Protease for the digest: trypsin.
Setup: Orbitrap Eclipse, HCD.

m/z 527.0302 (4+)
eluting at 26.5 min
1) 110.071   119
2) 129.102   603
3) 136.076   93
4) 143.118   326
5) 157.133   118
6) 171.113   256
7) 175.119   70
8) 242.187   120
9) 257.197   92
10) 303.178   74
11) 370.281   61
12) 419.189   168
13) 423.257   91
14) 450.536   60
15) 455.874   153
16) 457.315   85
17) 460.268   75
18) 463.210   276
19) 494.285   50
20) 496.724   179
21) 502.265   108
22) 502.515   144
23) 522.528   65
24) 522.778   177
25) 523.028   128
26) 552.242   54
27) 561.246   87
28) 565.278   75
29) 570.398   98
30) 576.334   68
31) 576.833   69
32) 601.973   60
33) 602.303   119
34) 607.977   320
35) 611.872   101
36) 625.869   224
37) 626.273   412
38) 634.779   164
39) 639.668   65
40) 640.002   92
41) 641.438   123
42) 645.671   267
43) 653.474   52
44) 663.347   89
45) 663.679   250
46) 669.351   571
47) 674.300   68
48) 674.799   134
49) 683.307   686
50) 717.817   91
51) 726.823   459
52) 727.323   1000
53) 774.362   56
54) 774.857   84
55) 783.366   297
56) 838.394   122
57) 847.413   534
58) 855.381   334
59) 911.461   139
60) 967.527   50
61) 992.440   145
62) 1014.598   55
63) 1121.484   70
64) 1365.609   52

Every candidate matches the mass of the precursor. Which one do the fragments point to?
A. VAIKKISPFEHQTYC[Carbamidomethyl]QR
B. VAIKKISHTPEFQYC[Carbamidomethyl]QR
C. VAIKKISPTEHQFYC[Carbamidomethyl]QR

Candidate A.

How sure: 99%
Peak annotations: 727.323 = y5, 683.307 = y10²⁺, 669.351 = y16³⁺, 847.413 = y13²⁺, 726.823 = y11²⁺, 626.273 = y4, 855.381 = y6, 143.118 = a2, 607.977 = y14³⁺, 783.366 = y12²⁺, 463.210 = y3, 645.671 = y15³⁺, 171.113 = b2, 625.869 = b11²⁺, 496.724 = y7²⁺, 522.778 = precursor-NH3⁴⁺, 419.189 = y6-H2O²⁺, 634.779 = y9²⁺, 455.874 = y10³⁺, 992.440 = y7, 502.515 = y16⁴⁺ M+1, 911.461 = y14²⁺, 674.799 = y10-NH3²⁺, 523.028 = precursor-NH3⁴⁺ M+1, 242.187 = internal-IK, 110.071 = imm. H, 502.265 = y16⁴⁺, 136.076 = imm. Y, 257.197 = internal-KK, 717.817 = y11-H2O²⁺, 561.246 = y8²⁺, 457.315 = internal-KKIS, 774.857 = y12-NH3²⁺, 460.268 = b12³⁺, 565.278 = y13³⁺, 303.178 = y2, 1121.484 = y8, 175.119 = y1, 674.300 = y10-H2O²⁺, 522.528 = precursor-H2O⁴⁺, 370.281 = internal-IKK, 774.362 = y12-H2O²⁺, 552.242 = y8-H2O²⁺, 1365.609 = y10, 653.474 = b6